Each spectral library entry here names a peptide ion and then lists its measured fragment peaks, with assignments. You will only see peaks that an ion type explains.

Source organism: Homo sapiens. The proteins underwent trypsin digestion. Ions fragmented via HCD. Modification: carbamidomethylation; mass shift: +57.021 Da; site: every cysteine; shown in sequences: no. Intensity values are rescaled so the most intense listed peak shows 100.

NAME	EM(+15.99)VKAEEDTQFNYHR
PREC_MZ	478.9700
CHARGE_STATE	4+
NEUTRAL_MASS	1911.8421
mass,intensity,label
110.07,16,H immonium
120.08,66,F immonium
136.08,55,Y immonium
173.09,5,internal-AE-CO
175.12,42,y1
199.07,6,internal-DT-H2O
201.09,13,internal-AE
212.10,4,internal-TQ-H2O
213.09,4,b2-CH4SO
217.08,5,internal-DT
228.17,16,internal-VK
230.11,15,internal-TQ
259.07,73,b2-H2O
262.12,5,internal-FN
277.08,4,b2
295.15,6,y4²⁺
312.18,53,y2
329.18,12,internal-KAE
358.14,12,b3-H2O
368.68,14,y5²⁺
424.20,42,y6-NH3²⁺
432.71,11,y6²⁺
458.23,6,internal-KAEE
474.72,5,y7-NH3²⁺
475.24,63,y3
483.23,27,y7²⁺
486.24,5,b4-H2O
513.24,15,y12³⁺
531.74,6,y8-H2O²⁺
540.75,22,y8²⁺
557.28,23,b5-H2O
572.26,5,y4-NH3
589.29,77,y4
596.26,24,y9-H2O²⁺
605.27,14,y9²⁺
660.78,5,y10-H2O²⁺
686.32,27,b6-H2O
696.80,4,y11-NH3²⁺
705.31,22,y11²⁺
719.33,15,y5-NH3
736.35,100,y5
847.38,7,y6-NH3
864.42,7,y6
965.45,5,y7
END
Confidence in the match: 0.99

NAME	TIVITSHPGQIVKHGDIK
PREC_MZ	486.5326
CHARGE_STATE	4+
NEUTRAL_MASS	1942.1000
mass,intensity,label
101.07,18,Q immonium
110.07,41,H immonium
129.10,51,y1-H2O
130.09,14,y1-NH3
147.11,24,y1
187.14,100,a2
197.13,6,b2-H2O
215.14,20,b2
242.19,4,y2-H2O
260.20,20,y2
283.14,7,internal-PGQ
308.14,6,internal-TSH-H2O
310.11,6,internal-HGD
326.15,8,internal-TSH
396.22,7,internal-PGQI
432.25,4,y4
438.21,3,internal-KHGD
495.29,3,internal-PGQIV
510.30,2,y9-H2O²⁺
551.29,4,y5-H2O
569.31,9,y5
596.35,9,y11²⁺
655.87,2,y12-H2O²⁺
656.37,4,y12-NH3²⁺
697.40,7,y6
708.39,6,y13²⁺
750.40,2,y14-NH3²⁺
758.92,6,y14²⁺
796.46,2,y7
815.45,2,y15²⁺
909.55,2,y8
1174.66,2,y11-NH3
1191.68,10,y11
END
Confidence in the match: 0.99

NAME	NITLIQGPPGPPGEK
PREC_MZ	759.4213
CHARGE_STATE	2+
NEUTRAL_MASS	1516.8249
mass,intensity,label
130.09,3,y1-NH3
147.11,2,y1
187.14,3,internal-IT-CO
200.14,29,a2
211.11,3,b2-NH3
215.14,7,internal-IT
228.13,32,b2
242.15,3,internal-IQ
276.16,1,y2
299.17,1,internal-IQG
310.21,1,internal-ITL-H2O
311.17,44,b3-H2O
328.22,7,internal-ITL
329.18,14,b3
333.18,2,y3
424.26,59,b4-H2O
430.23,2,y4
442.27,27,b4
456.28,2,internal-TLIQ
509.27,3,y5-H2O
527.28,13,y5
527.36,5,a5
537.34,5,b5-H2O
538.33,12,b5-NH3
555.35,21,b5
584.30,8,y6
665.40,3,b6-H2O
666.39,3,b6-NH3
681.36,9,y7
683.41,9,b6
723.41,7,b7-NH3
740.44,13,b7
778.41,61,y8
817.42,6,y9-H2O
835.43,100,y9
945.48,6,y10-H2O
946.47,33,y10-NH3
963.49,30,y10
1076.58,25,y11
1189.66,9,y12
1190.66,9,y12 iso1
1290.70,12,y13
1291.71,13,y13 iso1
END
Confidence in the match: 0.99

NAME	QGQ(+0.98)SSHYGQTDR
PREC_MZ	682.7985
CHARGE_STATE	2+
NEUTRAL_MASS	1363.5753
mass,intensity,label
101.07,1,a1
110.07,9,H immonium
158.09,2,a2
168.08,2,b2-H2O
175.12,20,y1
186.09,3,b2
297.12,2,b3-H2O
298.10,5,b3-NH3
301.13,1,internal-HY
315.13,3,b3
391.20,4,y3
438.70,10,y7²⁺
482.22,2,y8²⁺
519.25,2,y4
525.74,6,y9²⁺
576.28,25,y5
590.26,1,y10²⁺
609.23,7,b6-NH3
618.77,6,y11²⁺
673.79,55,parent-H2O²⁺
674.29,100,parent-NH3²⁺
722.31,1,y6-NH3
739.34,23,y6
772.29,5,b7-NH3
876.40,15,y7
963.44,10,y8
1050.47,9,y9
1173.46,2,b11-NH3
1179.51,2,y10
1236.53,4,y11
END
Confidence in the match: 0.99